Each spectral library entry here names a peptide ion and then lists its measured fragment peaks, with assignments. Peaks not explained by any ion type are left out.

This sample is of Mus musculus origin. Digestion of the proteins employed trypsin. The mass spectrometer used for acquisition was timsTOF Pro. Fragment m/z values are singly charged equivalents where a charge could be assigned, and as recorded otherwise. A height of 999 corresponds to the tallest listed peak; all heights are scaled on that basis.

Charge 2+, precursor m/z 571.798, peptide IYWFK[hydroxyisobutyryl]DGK
249.162 (rel. 41) = a2
302.140 (rel. 19) = y3-NH3
319.160 (rel. 14) = y3
425.212 (rel. 22) = y6-NH3++
463.238 (rel. 47) = b3
533.295 (rel. 47) = y4
563.294 (rel. 31) = precursor-NH3++
680.362 (rel. 325) = y5
866.440 (rel. 999) = y6
1029.499 (rel. 80) = y7
1142.588 (rel. 443) = precursor
Confidence: probable, 85%